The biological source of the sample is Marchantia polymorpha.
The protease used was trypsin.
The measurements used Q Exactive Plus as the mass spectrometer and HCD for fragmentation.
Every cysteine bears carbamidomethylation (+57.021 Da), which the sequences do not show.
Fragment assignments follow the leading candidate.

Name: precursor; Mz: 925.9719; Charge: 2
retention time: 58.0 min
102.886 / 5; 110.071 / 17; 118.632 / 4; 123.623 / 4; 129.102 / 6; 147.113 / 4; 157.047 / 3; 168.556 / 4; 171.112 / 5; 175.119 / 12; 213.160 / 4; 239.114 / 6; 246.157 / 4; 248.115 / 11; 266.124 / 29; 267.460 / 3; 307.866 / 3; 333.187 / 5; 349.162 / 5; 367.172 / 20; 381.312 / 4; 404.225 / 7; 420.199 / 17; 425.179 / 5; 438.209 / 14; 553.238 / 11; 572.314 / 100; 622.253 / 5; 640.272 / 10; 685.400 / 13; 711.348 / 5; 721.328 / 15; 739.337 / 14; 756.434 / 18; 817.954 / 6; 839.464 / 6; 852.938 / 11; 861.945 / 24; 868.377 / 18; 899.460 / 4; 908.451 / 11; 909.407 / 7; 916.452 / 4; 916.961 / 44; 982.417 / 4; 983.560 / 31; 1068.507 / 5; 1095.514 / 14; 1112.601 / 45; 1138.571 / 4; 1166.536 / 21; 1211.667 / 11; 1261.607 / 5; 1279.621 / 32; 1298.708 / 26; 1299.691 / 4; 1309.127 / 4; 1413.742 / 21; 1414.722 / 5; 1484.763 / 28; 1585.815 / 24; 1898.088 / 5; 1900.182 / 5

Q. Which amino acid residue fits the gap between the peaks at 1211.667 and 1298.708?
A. Here the gap is 87.041, a match for serine (S) with its residue mass of 87.032.

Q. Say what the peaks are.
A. 175.119 y_1+ +R | 246.157 y_2+ +A | 333.187 y_3+ +S | 404.225 y_4+ +A | 572.314 y_6+ +PA | 685.400 y_7+ +I | 756.434 y_8+ +A | 983.560 y_11+ +GGI | 1112.601 y_12+ +E | 1211.667 y_13+ +V | 1298.708 y_14+ +S | 1413.742 y_15+ +D | 1484.763 y_16+ +A | 1585.815 y_17+ +T | 861.945 y_18++ +H | 266.124 b_3+ +GAH | 367.172 b_4+ +T | 438.209 b_5+ +A | 553.238 b_6+ +D | 640.272 b_7+ +S | 739.337 b_8+ +V | 868.377 b_9+ +E | 982.417 b_11+ +GG | 1095.514 b_12+ +I | 1166.536 b_13+ +A | 1279.621 b_14+ +I | 852.938 y_18-H2O++ | 248.115 b_3-H2O+ | 349.162 b_4-H2O+ | 420.199 b_5-H2O+ | 622.253 b_7-H2O+ | 721.328 b_8-H2O+ | 1261.607 b_14-H2O+ | 916.961 p-H2O++ | 171.112 internal-GI | 239.114 internal-HT | 425.179 internal-HTAD | 110.071 imm H

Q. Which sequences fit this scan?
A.
- GAHTADSVEGGIAIPAASAR (prob. 0.99)